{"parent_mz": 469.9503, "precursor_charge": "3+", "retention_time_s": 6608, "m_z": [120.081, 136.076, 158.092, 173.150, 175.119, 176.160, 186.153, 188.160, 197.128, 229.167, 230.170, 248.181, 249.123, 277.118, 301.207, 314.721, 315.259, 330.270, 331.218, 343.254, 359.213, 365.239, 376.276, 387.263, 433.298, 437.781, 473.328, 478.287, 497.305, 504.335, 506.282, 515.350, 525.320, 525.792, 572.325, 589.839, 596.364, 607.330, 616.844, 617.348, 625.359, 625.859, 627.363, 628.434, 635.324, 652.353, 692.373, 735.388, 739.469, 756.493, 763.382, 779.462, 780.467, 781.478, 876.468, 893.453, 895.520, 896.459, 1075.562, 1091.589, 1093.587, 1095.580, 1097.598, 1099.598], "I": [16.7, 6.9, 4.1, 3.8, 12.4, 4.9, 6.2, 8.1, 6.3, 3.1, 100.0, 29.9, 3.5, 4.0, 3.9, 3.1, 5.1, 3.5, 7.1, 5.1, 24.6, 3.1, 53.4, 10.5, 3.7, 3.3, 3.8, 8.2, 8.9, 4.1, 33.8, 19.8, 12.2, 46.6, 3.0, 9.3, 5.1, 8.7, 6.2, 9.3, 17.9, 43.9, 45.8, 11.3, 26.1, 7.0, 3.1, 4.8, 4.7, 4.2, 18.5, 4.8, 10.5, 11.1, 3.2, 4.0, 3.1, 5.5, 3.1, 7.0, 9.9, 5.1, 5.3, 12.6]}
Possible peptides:
1) (+229.16)-EFEQLRK(+229.16) (high)
PTMs: a TMT 6/10/11-plex tag on the N-terminus and a TMT 6/10/11-plex tag on K7
Elemental formula: C58[13C]8H108N14[15N]2O17
Mass error: +0.2 ppm
Explained intensity: 46%
Bonds covered: 6 of 6
Taxon: Homo sapiens
Stretches of unproven order: none
Assigned peaks: 120.081 -> imm. F, 230.170 -> intact tag, 314.721 -> y3-17^2, 331.218 -> a1, 359.213 -> b1, 376.276 -> y1, 387.263 -> y4^2, 478.287 -> a2, 506.282 -> b2, 515.350 -> y2-17, 525.320 -> y6^2, 607.330 -> a3, 628.434 -> y3-17, 635.324 -> b3, 735.388 -> a4, 756.493 -> y4-17, 763.382 -> b4, 876.468 -> b5

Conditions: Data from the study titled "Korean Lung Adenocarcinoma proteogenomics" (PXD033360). The sample derives from Homo sapiens. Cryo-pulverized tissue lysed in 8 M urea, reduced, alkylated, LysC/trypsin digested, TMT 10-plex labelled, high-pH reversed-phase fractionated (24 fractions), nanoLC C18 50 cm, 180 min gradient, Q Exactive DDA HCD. Digestion protease: trypsin. Mass spectrometer: Q Exactive. Fragmentation method: HCD.